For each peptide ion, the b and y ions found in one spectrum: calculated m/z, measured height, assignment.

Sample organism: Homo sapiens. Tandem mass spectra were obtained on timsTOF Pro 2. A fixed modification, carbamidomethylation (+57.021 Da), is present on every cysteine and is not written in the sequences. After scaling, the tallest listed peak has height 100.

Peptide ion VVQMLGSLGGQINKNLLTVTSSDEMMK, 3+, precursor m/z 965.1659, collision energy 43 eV
x=327.203 y=67 "b3+"
x=409.194 y=17 "y3+"
x=458.243 y=17 "b4+"
x=653.263 y=36 "y5+"
x=715.381 y=17 "b7+"
x=826.961 y=16 "b16++"
x=827.327 y=33 "y7+"
x=1027.443 y=80 "y9+"
x=1033.516 y=100 "y19++"
x=1034.085 y=36 "b20++"
x=1128.491 y=34 "y10+"
x=1133.574 y=100 "y21++"
x=1162.085 y=16 "y22++"
x=1183.650 y=19 "b12+"
x=1241.575 y=86 "y11+"
x=1284.147 y=33 "y24++"
x=1297.693 y=44 "b13+"

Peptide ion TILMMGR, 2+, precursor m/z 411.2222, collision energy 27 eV
x=215.139 y=21 "b2+"
x=328.223 y=9 "b3+"
x=363.181 y=27 "y3+"
x=494.221 y=32 "y4+"
x=607.305 y=100 "y5+"
x=720.390 y=15 "y6+"

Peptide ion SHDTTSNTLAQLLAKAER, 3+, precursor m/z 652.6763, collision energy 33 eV
x=225.098 y=48 "b2+"
x=252.150 y=24 "y4++"
x=304.162 y=33 "y2+"
x=340.125 y=12 "b3+"
x=375.199 y=9 "y3+"
x=400.753 y=38 "y7++"
x=422.675 y=66 "b8++"
x=479.217 y=21 "b9++"
x=500.301 y=9 "y9++"
x=503.294 y=42 "y4+"
x=514.736 y=49 "b10++"
x=542.221 y=18 "b5+"
x=574.331 y=41 "y5+"
x=578.765 y=37 "b11++"
x=629.253 y=39 "b6+"
x=687.415 y=100 "y6+"
x=691.849 y=23 "b13++"
x=743.295 y=20 "b7+"
x=758.428 y=19 "y14++"
x=800.499 y=57 "y7+"
x=808.952 y=24 "y15++"
x=826.934 y=44 "b16++"
x=844.343 y=20 "b8+"
x=866.465 y=19 "y16++"
x=928.557 y=65 "y8+"
x=957.427 y=32 "b9+"
x=999.595 y=24 "y9+"
x=1028.464 y=20 "b10+"
x=1112.679 y=18 "y10+"
x=1269.607 y=18 "b12+"